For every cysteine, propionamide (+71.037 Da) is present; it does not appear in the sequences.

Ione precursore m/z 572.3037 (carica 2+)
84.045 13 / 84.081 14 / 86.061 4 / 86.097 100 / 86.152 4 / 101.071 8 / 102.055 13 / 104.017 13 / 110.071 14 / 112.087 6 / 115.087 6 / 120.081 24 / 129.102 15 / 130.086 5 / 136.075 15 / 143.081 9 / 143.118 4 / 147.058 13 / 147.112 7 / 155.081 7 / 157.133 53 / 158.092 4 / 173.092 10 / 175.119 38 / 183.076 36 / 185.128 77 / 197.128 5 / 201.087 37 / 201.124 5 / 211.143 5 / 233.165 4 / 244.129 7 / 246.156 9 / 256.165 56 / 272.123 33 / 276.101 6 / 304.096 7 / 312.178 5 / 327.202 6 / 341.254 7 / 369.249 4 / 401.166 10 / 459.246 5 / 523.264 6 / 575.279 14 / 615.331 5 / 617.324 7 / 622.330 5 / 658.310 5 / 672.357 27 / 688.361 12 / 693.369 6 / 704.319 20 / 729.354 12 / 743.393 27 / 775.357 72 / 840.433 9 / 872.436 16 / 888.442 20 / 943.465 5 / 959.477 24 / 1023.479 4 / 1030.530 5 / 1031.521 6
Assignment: LAAIAES(fo)GVER, 85% or anything else, 15%
Formula: C48H82N14O18; Theoretical neutral mass: 1142.5932 Da; Precursor mass error: -0.3 ppm; Share of listed intensity explained: 65%; Species: Homo sapiens; Residues whose order the peaks leave open: L1-A2, S7-E10
Ions assigned: E-H2O immonium (84.045) | L/I immonium (86.097) | E immonium (102.055) | R-NH3 immonium (112.087) | internal-AA-CO (115.087) | internal-AA (143.081) | a2+ (157.133) | y1-NH3+ (158.092) | internal-AE-CO (173.092) | y1+ (175.119) | internal-AE-H2O (183.076) | b2+ (185.128) | internal-AE (201.087) | b3+ (256.165) | internal-S(fo)GV (272.123) | internal-AAIA (327.202) | a4+ (341.254) | b4+ (369.249) | internal-ES(fo)GV (401.166) | y5+ (575.279) | y6+ (704.319) | y7+ (775.357) | y8+ (888.442) | y9+ (959.477)

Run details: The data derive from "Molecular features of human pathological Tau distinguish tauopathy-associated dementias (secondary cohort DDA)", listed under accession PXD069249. This sample is of Homo sapiens origin. The sample: material: brain tissue, Brodmann area 39; extract: sarkosyl-insoluble fraction; clinical group: progressive supranuclear palsy. Digestion: trypsin. MS2 spectra: HCD, acquired on Q Exactive HF.